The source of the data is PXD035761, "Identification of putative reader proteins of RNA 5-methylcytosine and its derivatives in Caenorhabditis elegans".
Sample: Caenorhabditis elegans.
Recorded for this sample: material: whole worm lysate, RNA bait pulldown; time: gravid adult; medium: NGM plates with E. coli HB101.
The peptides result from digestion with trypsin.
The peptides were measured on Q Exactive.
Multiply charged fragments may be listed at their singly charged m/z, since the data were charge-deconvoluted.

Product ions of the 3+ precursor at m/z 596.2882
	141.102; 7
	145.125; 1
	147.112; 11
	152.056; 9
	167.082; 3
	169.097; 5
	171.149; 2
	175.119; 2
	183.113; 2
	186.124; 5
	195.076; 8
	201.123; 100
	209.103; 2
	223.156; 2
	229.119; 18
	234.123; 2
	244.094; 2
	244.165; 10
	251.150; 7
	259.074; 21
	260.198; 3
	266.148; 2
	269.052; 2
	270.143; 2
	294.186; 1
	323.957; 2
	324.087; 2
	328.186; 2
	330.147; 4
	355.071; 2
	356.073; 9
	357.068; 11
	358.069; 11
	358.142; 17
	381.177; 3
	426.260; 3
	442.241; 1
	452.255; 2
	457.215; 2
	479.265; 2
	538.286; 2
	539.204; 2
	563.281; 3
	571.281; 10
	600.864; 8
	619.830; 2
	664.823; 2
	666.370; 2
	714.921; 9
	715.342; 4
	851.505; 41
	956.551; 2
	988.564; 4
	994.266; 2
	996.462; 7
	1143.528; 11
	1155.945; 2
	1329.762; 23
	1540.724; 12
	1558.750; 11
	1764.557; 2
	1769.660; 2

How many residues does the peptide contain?
Number of residues: 14.

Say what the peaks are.
- 147.112: y1
- 260.198: y2
- 538.286: y4
- 996.462: y8
- 1143.528: y9
- 664.823: y10^2
- 715.342: y11^2
- 1558.750: y12
- 229.119: b2
- 1540.724: y12-H2O
- 201.123: a2
- 563.281: ETK(+57.02)F internal

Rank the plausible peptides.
{"DLETK(+57.02)FSENQDYLK": 0.90}

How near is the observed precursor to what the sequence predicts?
The error is +0.4 ppm, given a calculated m/z of 596.2880.

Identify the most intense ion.
m/z 201.123 is assigned as a2, that is, the first 2 residues (DL), charge 1+, minus CO.